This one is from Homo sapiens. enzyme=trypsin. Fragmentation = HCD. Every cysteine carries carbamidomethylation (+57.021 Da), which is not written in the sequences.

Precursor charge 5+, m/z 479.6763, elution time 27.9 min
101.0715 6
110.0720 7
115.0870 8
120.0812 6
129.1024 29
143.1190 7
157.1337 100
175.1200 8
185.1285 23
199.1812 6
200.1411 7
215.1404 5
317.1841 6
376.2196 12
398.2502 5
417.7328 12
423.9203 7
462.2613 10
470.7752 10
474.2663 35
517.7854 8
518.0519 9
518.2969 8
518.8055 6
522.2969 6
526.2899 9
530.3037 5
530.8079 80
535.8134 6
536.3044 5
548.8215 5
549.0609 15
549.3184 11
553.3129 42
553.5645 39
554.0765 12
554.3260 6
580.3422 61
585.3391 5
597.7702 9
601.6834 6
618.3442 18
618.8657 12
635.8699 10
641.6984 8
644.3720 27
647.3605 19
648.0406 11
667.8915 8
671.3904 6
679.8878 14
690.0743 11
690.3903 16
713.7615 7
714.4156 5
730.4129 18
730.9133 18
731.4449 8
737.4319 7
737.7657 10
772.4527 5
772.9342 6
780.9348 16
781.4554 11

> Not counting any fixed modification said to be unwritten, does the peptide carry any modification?
Negative.

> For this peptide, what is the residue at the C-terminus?
R (arginine).

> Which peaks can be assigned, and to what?
y1	175.1200
y7^2	474.2663
y8^2	530.8079
y9^2	580.3422
y10^2	644.3720
y11^2	679.8878
y12^2	730.4129
y13^2	780.9348
y15^3	601.6834
y16^3	647.3605
b2	185.1285
b10^2	518.8055
b11^2	554.3260
b12^2	618.3442
b13^2	667.8915
y8-NH3^2	522.2969
y10-NH3^2	635.8699
b15-NH3^2	772.4527
a2	157.1337
int. AK	200.1411
Imm-Q	101.0715
Imm-H	110.0720
Imm-F	120.0812
y12^2 isotope	730.9133

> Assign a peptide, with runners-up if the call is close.
AIAAKHNKTTAQVLIRFPMQR
How sure: secure, 99%

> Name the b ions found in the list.
b2, b10, b11, b12 and b13.

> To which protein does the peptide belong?
Aldo-keto reductase family 1 member B1 (AKR1B1, P15121), residues 236 to 256.

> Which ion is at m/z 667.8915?
The signal at m/z 667.8915 corresponds to b13^2, namely the first 13 residues (AIAAKHNKTTAQV), charge 2+.

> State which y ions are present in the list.
y1, y7, y8, y9, y10, y11, y12, y13, y15 and y16.